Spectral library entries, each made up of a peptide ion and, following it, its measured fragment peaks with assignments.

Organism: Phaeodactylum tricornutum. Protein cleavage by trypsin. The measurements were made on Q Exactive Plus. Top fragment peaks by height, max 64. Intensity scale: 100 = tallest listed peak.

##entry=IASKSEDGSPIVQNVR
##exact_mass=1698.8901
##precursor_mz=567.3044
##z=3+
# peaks
120.080=17
129.066=4
129.102=37
130.086=12
133.043=11
136.075=25
141.065=6 int(AS-18)
147.112=15
155.081=4
157.133=14 a2
159.076=4 int(AS)
159.112=19
171.112=4
175.118=21 y1
183.076=9
183.148=39 int(PI-28)
185.128=12 b2
185.164=3
187.071=4
187.107=4
195.075=3
200.102=13
211.143=16 int(PI)
213.086=4
216.133=7 int(SK)
218.149=5
221.104=5
228.134=4 int(VQ)
231.113=4
240.097=4
258.105=4
274.186=4 y2
305.180=4
328.160=10
342.176=4 int(VQN)
371.202=4 y3-17
388.228=14 y3
406.229=6
413.249=22 y7^2+
475.229=7
498.276=4 y4-18
499.263=7 y4-17
500.750=5
516.287=41 y4
582.280=6
586.242=4
598.331=4
604.253=6
615.355=100 y5
648.355=6
655.263=3
673.275=8
691.286=8
693.312=5
702.316=4
714.368=5
728.440=30 y6
744.304=4
762.322=4
788.369=4 b8
825.491=37 y7
857.397=16 b9-18
875.409=16 b9
969.547=5 y9
END
Chance of being right: 99%

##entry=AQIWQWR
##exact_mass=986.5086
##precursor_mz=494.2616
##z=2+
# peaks
70.065=26
72.081=21
74.060=5
84.045=14 immonium Q-17
84.081=9
86.097=100 immonium L/I
89.071=63
101.071=20 immonium Q
102.055=5
110.071=11
115.086=16
120.080=17
129.102=13
130.065=4
130.085=4
136.075=5
141.102=5
143.081=8
143.117=4
147.112=5
155.080=5
157.133=11
158.092=8 y1-17
159.091=18 immonium W
166.049=15
171.112=5
172.107=6 a2
175.118=34 y1
183.075=45 b2-17
185.127=7
187.143=10
196.143=3
197.127=6
200.102=100 b2
214.153=5
215.137=4
224.138=5
267.107=4
272.174=4 int(IW-28)
298.116=4
300.169=6 int(IW)
313.185=5 b3
315.143=7 int(WQ)
335.169=4
344.170=11 y2-17
361.196=16 y2
365.216=3
413.212=8
428.227=5 int(QIW)
449.736=7
454.217=4
472.226=5 y3-17
488.318=3
489.254=19 y3
512.281=4
643.319=4
658.306=5 y4-17
675.331=63 y4
756.406=4
788.414=59 y5
803.441=4
827.438=3
874.495=7
899.447=10 y6-17
END
Chance of being right: 98%

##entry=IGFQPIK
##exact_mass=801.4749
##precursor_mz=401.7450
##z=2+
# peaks
56.050=1
60.045=1
69.071=4
70.066=13 immonium P
72.081=13
74.061=7
84.045=3 immonium Q-17
84.081=6 immonium K-17
86.097=100 immonium L/I
87.056=1
88.040=2
101.071=11 immonium Q
102.055=1
104.053=2
110.072=2
112.087=2
120.081=13 immonium F
128.107=3
129.102=11 y1-18
130.086=5 y1-17
136.075=3
143.118=4 a2
147.112=11 y1
155.118=1
157.133=2
158.091=1
165.102=2
171.113=4 b2
173.128=49
175.119=15
177.102=2 int(GF-28)
183.149=5 int(PI-28)
197.128=1
199.180=3
201.123=10
203.121=2
205.097=2 int(GF)
211.144=3 int(PI)
227.174=2
232.140=1
260.196=3 y2
271.176=3
276.134=2 int(FQ)
277.189=3
284.159=1
288.201=2
314.206=2
333.155=2 int(GFQ)
357.249=20 y3
384.260=2
385.219=1
430.208=1 int(GFQP)
467.297=1 y4-18
468.282=2 y4-17
500.354=3
557.372=2
573.333=2
601.402=18
689.396=8 y6
END
Chance of being right: 99%

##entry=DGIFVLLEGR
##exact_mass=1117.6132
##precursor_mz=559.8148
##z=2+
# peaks
84.044=4 immonium E-18
84.081=3
86.097=93 immonium L/I
87.044=1
101.071=3
102.055=1 immonium E
103.039=1
110.071=2
120.081=100 immonium F
129.102=5
130.065=1
133.043=1
136.075=7
143.117=4
145.060=1 a2
147.112=3
158.092=2 y1-17
159.091=3
173.055=4 b2
173.128=7
175.118=9 y1
178.051=1
185.164=2 int(VL-28)
197.127=1
199.179=3 int(LL-28)
200.104=1
201.122=1
213.159=3 int(VL)
219.148=12 int(FV-28)
227.175=2 int(LL)
232.140=13 y2
243.134=1 int(LE)
247.143=6 int(FV)
258.144=7 a3
260.196=1
265.153=45
265.182=2
267.148=59
286.138=18 b3
295.143=43
300.153=1 int(LEG)
360.228=2 int(IFV)
361.183=6 y3
433.208=4 b4
457.238=1 y4-17
474.265=12 y4
587.348=31 y5
686.417=17 y6
814.447=1
833.485=33 y7
END
Chance of being right: 99%

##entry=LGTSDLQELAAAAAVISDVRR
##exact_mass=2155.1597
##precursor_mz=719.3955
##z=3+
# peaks
159.078=12 int(GT)
159.092=12
171.076=9
171.112=24 b2
172.071=9
175.119=34 y1
183.113=8 int(IS-18)
201.123=12 int(IS)
226.154=9
228.098=7
228.134=9
229.118=7 int(DL)
230.113=6 int(QE-28)
235.143=7
242.149=10 int(LQ)
243.109=12
250.118=9
254.149=8 b3-18
258.108=8 int(QE)
272.158=10 b3
286.103=12 int(TSD-18)
294.181=9
304.111=12 int(TSD)
343.123=10
361.134=7 int(GTSD)
371.192=9 int(LQE)
430.288=24 y3
438.195=12
456.208=21 b5-18
474.218=11 b5
507.685=7
523.284=7
529.310=11 y10^2+
564.827=20 y11^2+
568.321=11
569.305=8
571.324=7
600.345=43 y12^2+
615.323=7 y5-17
632.341=7 y5
650.356=8
656.888=70 y13^2+
712.401=11 y14-18^2+
721.408=100 y14^2+
723.433=10
767.924=9
776.436=12 y15-18^2+
776.926=45 y15-17^2+
782.449=8
785.438=99 y15^2+
824.458=9
841.979=80 y16^2+
844.481=8
899.496=55 y17^2+
915.533=8 y8
918.434=7
934.507=8
943.009=56 y18^2+
969.539=8 y9-17
986.572=7 y9
993.535=17 y19^2+
1013.043=10 y20-18^2+
1022.044=40 y20^2+
1040.583=7 y10-17
END
Chance of being right: 99%